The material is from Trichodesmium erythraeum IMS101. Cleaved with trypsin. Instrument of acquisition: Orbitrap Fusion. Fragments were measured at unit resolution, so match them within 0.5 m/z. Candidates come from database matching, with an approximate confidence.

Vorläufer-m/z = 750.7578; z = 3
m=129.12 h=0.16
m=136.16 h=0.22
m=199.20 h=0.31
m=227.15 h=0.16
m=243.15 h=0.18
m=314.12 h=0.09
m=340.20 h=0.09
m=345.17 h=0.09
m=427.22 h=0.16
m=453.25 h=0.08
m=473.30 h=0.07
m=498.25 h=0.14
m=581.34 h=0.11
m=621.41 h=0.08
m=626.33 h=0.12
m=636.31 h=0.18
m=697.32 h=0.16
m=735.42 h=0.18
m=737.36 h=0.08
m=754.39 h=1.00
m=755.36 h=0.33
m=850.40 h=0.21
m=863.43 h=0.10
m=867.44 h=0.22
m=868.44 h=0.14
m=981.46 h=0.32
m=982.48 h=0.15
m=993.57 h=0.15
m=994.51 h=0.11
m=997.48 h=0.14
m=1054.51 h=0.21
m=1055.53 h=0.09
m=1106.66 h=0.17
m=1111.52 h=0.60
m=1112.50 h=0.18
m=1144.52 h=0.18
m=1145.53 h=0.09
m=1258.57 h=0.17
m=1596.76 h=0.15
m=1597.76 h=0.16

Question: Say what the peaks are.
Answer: 136.16 (Imm-Y), 199.20 (a2), 227.15 (b2), 314.12 (y5^2), 427.22 (b4), 498.25 (y4), 626.33 (y5), 636.31 (b6-H2O), 697.32 (y6), 737.36 (y7-NH3), 754.39 (y7), 755.36 (y7 M+1), 850.40 (y8-NH3), 863.43 (y15^2), 867.44 (y8), 868.44 (y8 M+1), 981.46 (y9), 982.48 (y9 M+1), 993.57 (b9), 994.51 (b9 M+1), 1106.66 (b10), 1144.52 (y10), 1145.53 (y10 M+1), 1596.76 (y14), 1597.76 (y14 M+1)

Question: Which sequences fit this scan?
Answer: IIEAVKPLEIYNLGAQSHVR [99%]